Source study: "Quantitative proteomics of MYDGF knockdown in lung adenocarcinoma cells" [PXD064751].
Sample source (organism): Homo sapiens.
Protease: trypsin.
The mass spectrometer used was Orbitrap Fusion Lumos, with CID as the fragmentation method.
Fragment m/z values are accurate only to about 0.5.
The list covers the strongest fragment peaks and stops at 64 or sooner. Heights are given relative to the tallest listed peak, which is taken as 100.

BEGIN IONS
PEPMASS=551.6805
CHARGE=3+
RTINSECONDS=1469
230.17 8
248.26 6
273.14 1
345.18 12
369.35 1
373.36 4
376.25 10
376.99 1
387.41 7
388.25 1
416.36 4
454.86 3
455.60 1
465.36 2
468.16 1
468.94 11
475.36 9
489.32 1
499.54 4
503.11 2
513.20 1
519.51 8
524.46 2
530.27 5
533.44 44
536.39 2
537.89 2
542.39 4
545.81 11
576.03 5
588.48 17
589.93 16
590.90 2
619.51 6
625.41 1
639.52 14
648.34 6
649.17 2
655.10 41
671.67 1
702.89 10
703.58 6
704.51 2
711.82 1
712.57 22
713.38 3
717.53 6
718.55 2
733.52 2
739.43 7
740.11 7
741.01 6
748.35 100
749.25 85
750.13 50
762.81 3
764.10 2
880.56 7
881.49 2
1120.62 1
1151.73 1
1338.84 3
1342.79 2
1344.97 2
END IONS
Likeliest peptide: [+229.1629]-DAK[+229.1629]YELVK[+229.1629], 0.99
Modified residues: a TMT 6/10/11-plex tag on the N-terminus, a TMT 6/10/11-plex tag on K3 and a TMT 6/10/11-plex tag on K8 | Precursor error: +4.8 ppm | Intensity explained: 36% | Cleavages seen: 7 of 7 | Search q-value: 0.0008 | Source protein: 26S proteasome non-ATPase regulatory subunit 5 (PSMD5, Q16401) | Protein positions: 454-461 | Taxon: Homo sapiens | Measured neutral mass: 1652.020 Da
Peak identities: 533.44 b5++, 655.10 y7++, 588.48 y3, 589.93 b6++, 639.52 b7++, 345.18 b1, 468.94 b4++, 545.81 parent-H2O+++, 376.25 y1, 475.36 y2, 387.41 b3++, 880.56 y5, 619.51 y6++, 717.53 y4, 416.36 b2, 718.55 y4 isotope, 881.49 y5 isotope